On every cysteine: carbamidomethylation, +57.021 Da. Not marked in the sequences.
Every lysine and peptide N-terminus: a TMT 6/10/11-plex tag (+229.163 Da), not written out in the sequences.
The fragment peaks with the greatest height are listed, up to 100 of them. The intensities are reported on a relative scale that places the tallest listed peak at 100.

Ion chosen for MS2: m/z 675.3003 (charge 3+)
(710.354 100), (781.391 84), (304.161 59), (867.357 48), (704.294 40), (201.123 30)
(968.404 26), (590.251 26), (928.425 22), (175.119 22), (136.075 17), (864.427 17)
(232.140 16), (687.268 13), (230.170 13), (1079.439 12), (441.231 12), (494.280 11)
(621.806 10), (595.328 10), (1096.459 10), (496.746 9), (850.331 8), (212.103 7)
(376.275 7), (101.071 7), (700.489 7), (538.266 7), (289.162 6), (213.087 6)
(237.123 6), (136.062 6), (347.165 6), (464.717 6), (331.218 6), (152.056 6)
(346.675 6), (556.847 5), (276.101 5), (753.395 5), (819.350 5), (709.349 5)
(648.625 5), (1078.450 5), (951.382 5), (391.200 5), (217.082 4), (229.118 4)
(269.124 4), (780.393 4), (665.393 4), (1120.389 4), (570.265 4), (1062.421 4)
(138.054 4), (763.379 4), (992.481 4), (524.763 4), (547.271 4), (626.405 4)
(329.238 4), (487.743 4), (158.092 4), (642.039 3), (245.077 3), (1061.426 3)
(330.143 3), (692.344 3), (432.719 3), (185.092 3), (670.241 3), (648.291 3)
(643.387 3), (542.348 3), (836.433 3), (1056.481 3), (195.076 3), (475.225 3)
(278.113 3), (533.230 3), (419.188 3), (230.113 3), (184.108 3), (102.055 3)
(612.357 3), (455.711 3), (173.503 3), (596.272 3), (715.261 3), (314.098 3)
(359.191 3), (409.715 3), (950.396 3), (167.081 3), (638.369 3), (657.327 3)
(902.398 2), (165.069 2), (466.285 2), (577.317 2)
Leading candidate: TYTDAM[Oxidation]QTYNGNDER
P(correct): 0.99
Formula: C80[13C]4H127N22[15N]O33S | Calculated monoisotopic mass: 2022.8792 Da | Mass error: -0.1 ppm | Explained intensity: 68% | Bond coverage: 14 of 14 | Measured neutral mass: 2022.879 Da | Order not fixed by the main ion series: none
Fragment ions: {"y1": 175.119, "y2": 304.161, "y3": 419.188, "y4": 533.230, "y5": 590.251, "y6": 704.294, "y7": 867.357, "y8": 968.404, "y9": 1096.459, "b1": 331.218, "b2": 494.280, "b3": 595.328, "b4": 710.354, "b5": 781.391, "b6": 928.425, "b7": 1056.481, "y1-NH3": 158.092, "y6-NH3": 687.268, "y7-NH3": 850.331, "y8-H2O": 950.396, "y8-NH3": 951.382, "y9-H2O": 1078.450, "y9-NH3": 1079.439, "b3-H2O": 577.317, "b4-H2O": 692.344, "b5-H2O": 763.379, "b6-CH4SO": 864.427, "b7-CH4SO": 992.481, "a2": 466.285, "a5": 753.395, "int QT-H2O": 212.103, "int TD": 217.082, "int QT": 230.113, "int DE": 245.077, "int M[Oxidation]Q": 276.101, "int YN": 278.113, "immonium Q": 101.071, "immonium E": 102.055, "immonium Y": 136.075, "whole tag": 230.170}

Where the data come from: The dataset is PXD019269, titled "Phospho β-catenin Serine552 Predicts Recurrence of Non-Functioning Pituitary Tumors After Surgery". Source organism: Homo sapiens. SDS lysis of frozen tumour tissue, pooling per subgroup, trypsin digestion, TMT 4-plex labelling, basic pH RP fractionation into 12 fractions, TiO2 phosphopeptide enrichment; nanoLC-MS/MS on Orbitrap Fusion/Velos, HCD, data-dependent. Recorded for this sample: material: pituitary tumour tissue; clinical group: non-functioning pituitary tumour; extract: TiO2 phosphopeptide enrichment; tmt channels: non-invasive/non-recurrent (126), invasive (127, 129), recurrent (130); fraction: bRPLC fraction 12. The peptides come from proteins digested with trypsin. MS/MS fragmentation: HCD.